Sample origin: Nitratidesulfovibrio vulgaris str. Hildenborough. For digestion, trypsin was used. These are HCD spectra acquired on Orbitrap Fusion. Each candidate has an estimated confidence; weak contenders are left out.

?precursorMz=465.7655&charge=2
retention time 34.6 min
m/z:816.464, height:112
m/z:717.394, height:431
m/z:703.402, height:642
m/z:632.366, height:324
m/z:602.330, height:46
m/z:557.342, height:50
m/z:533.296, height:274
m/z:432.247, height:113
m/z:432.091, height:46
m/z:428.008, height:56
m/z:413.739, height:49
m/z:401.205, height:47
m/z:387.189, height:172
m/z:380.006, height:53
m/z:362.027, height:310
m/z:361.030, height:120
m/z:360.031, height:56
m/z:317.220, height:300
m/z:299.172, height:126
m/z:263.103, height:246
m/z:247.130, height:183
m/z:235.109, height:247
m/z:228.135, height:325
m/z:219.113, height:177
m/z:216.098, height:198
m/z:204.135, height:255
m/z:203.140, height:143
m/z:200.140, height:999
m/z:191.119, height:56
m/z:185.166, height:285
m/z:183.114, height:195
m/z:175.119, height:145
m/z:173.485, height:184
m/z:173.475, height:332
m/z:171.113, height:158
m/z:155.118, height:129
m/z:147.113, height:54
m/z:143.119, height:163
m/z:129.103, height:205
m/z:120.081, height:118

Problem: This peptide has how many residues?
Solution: Residues: 9.

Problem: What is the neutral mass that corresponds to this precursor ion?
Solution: Take the m/z, subtract 1.00728, multiply what remains by 2, and you get 929.516 Da.

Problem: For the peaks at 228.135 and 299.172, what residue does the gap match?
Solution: That is a gap of 71.037, so it matches alanine (A) (residue mass 71.037).

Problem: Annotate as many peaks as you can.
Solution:
129.103  y1-H2O
143.119  int(AV-CO)
147.113  y1
171.113  int(AV)
200.140  a2
204.135  y2
228.135  b2
299.172  b3
317.220  y3
387.189  int(AVTD)
432.247  y4
533.296  y5
632.366  y6
703.402  y7

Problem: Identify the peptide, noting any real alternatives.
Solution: NLAVTDIGK
P(correct): 0.99
Competing matches: -